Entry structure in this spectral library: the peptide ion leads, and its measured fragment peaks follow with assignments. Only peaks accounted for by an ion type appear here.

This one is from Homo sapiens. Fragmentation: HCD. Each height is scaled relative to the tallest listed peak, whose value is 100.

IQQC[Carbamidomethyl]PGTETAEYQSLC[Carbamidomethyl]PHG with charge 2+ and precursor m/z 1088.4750
x=133.043 y=13.7 [immonium C(cam)]
x=173.092 y=18.5 [TA internal]
x=213.098 y=44.4 [y2]
x=225.123 y=15.3 [b2-NH3]
x=235.118 y=11.1 [PH internal]
x=242.149 y=100.0 [b2]
x=257.124 y=18.5 [QQ internal]
x=261.101 y=17.5 [QC[Carbamidomethyl]-CO internal]
x=289.095 y=68.6 [QC[Carbamidomethyl] internal]
x=292.138 y=24.9 [y3-H2O]
x=310.150 y=75.0 [y3]
x=353.181 y=12.2 [b3-NH3]
x=370.208 y=64.3 [b3]
x=417.154 y=10.9 [QQC[Carbamidomethyl] internal]
x=470.179 y=24.7 [y4]
x=530.240 y=30.0 [b4]
x=670.295 y=33.5 [y6]
x=798.355 y=12.3 [y7]
x=823.858 y=27.5 [y15++]
x=903.866 y=11.5 [y16++]
x=961.415 y=27.6 [y8]
x=1090.463 y=19.2 [y9]
x=1161.499 y=18.2 [y10]
x=1262.555 y=26.7 [y11]
x=1391.579 y=12.1 [y12]
x=1646.713 y=99.7 [y15]
Estimated probability: 0.99